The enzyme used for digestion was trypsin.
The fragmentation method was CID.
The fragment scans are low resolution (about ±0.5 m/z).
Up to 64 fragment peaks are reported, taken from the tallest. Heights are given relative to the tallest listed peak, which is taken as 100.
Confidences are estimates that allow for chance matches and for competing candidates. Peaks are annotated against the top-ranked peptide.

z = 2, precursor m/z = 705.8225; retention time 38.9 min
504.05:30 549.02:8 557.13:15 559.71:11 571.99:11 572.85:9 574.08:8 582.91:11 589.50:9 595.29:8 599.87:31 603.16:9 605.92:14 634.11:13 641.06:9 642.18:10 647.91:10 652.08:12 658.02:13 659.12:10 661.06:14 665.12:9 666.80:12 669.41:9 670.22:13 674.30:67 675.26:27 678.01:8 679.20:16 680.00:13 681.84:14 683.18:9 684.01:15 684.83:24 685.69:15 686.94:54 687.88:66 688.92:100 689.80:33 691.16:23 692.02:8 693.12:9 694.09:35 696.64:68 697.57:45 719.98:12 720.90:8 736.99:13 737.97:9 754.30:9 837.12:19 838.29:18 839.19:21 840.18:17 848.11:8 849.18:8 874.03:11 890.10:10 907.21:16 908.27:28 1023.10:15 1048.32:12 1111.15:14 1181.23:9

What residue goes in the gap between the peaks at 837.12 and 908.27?
Gap 71.15: alanine (A), residue mass 71.04.

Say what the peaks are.
y4 504.05 | y6 674.30 | y7 837.12 | y8 908.27 | y11 1181.23 | b7 736.99 | b9 907.21 | b7-NH3 719.98 | precursor-H2O^2 696.64 | y6+i 675.26

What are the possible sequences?
DNASDAYGIEVEK
Est. probability: 0.99

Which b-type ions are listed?
b7 and b9.

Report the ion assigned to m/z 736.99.
mz=736.99; ion=b7; description=the first 7 residues (DNASDAY), charge 1+

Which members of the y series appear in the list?
y4, y6, y7, y8 and y11.